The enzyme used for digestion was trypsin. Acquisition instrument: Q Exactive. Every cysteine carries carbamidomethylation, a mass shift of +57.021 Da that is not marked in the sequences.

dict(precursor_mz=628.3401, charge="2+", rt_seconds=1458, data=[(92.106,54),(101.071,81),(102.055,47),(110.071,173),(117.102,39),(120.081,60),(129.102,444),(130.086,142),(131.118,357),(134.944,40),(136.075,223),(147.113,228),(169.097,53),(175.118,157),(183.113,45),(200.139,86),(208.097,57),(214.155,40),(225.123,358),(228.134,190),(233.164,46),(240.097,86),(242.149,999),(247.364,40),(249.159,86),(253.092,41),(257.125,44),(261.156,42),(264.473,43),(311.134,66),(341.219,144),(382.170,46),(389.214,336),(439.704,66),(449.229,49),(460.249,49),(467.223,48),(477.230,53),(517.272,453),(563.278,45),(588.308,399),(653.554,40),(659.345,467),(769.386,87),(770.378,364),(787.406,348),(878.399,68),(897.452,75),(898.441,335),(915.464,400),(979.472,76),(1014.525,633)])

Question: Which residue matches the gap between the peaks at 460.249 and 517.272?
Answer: Gap 57.023: glycine (G), residue mass 57.021.

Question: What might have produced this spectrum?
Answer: IQVQQAAGAGGQK
Conf.: very high

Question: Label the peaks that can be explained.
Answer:
101.071,immonium Q
129.102,y1-H2O
130.086,y1-NH3
147.113,y1
200.139,int QV-CO
214.155,a2
225.123,b2-NH3
228.134,int QV
242.149,b2
257.125,int QQ
341.219,b3
389.214,y4
460.249,y5
517.272,y6
563.278,y12-NH3++
588.308,y7
659.345,y8
770.378,y9-NH3
787.406,y9
898.441,y10-NH3
915.464,y10
1014.525,y11

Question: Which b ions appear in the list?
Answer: b2 and b3.